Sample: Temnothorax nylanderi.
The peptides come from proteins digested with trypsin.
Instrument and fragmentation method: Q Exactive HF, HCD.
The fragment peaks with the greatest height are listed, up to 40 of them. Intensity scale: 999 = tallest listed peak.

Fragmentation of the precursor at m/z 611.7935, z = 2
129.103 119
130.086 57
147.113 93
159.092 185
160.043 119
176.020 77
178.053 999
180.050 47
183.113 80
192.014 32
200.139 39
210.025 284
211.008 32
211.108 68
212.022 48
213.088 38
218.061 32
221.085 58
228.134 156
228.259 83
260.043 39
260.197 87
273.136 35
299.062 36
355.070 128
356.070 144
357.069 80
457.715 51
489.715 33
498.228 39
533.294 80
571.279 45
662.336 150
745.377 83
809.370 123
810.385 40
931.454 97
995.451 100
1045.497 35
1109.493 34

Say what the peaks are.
{"129.10": "y1-H2O", "130.09": "y1-NH3", "147.11": "y1", "159.09": "Imm-W", "200.14": "a2", "211.11": "b2-NH3", "228.13": "b2", "260.20": "y2", "489.72": "y8-NH3++", "498.23": "y8++", "533.29": "y5", "662.34": "y6", "745.38": "y7-CH4SO", "809.37": "y7", "931.45": "y8-CH4SO", "995.45": "y8", "1045.50": "y9-CH4SO", "1109.49": "y9"}

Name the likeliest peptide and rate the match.
LNWM[Oxidation]EGSELK
Match probability: 99%

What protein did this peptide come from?
Pheromone-binding protein Gp-9-like (LOC112456893, A0A6J1Q018, Temnothorax curvispinosus), residues 84 to 93; the same sequence is also encoded elsewhere (other genes: 1).